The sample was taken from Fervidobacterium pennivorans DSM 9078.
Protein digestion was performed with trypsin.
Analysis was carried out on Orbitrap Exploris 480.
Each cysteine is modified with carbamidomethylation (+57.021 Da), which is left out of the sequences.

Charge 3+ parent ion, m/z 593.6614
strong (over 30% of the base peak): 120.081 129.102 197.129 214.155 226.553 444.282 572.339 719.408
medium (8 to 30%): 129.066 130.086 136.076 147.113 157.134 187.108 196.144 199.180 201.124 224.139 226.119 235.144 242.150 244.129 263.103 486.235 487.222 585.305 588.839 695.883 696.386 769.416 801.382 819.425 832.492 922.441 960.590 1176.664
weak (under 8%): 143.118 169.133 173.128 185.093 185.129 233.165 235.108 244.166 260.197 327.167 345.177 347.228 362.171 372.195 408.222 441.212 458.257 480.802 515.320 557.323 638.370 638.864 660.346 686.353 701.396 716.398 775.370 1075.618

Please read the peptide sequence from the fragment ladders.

The precursor sits at m/z 593.6614 with charge 3+, so the neutral mass is 1777.962 Da.

Reading the y ions from the C-terminus, with water plus a proton (19.018) as the start:
y1 147.113: +128.095 = K
y2 260.197: +113.084 = L/I
y3 347.228: +87.031 = S
y4 444.282: +97.054 = P
y5 515.320: +71.038 = A
y6 572.339: +57.019 = G
y7 719.408: +147.069 = F
y8 832.492: +113.084 = L/I
y9 960.590: +128.098 = K
y10 1075.618: +115.028 = D
y11 1176.664: +101.046 = T
Taking the last y ion from MH+ leaves 602.31 = a stretch that the mass alone does not identify

Sequence with mass gaps: <602.31>TDKLFGAPSLK. L is written for L/I.

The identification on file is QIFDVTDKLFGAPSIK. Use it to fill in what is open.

- QIFDV: calculated 602.306, observed 602.31
Its calculated mass is 1777.961 Da, and the precursor gives 1777.962.

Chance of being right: 0.99
Fragment matches: {"120.081": "imm(F)", "129.066": "internal-GA", "129.102": "y1-H2O", "130.086": "y1-NH3", "147.113": "y1", "173.128": "internal-VT-CO", "185.093": "internal-PS", "201.124": "internal-VT", "214.155": "a2", "224.139": "b2-H2O", "226.119": "internal-GAP", "235.108": "internal-FD-CO", "242.150": "b2", "244.129": "internal-DK", "260.197": "y2", "263.103": "internal-FD", "327.167": "internal-TDK-H2O", "345.177": "internal-TDK", "347.228": "y3", "362.171": "internal-FDV", "372.195": "b3-NH3", "444.282": "y4", "480.802": "y9++", "486.235": "b4-H2O", "487.222": "b4-NH3", "515.320": "y5", "572.339": "y6", "585.305": "b5-H2O", "588.839": "y11++", "638.370": "y12++", "686.353": "b6-H2O", "695.883": "y13++", "696.386": "y13++ isotope", "701.396": "y7-H2O", "719.408": "y7", "769.416": "y14++", "801.382": "b7-H2O", "832.492": "y8", "960.590": "y9", "1075.618": "y10", "1176.664": "y11"}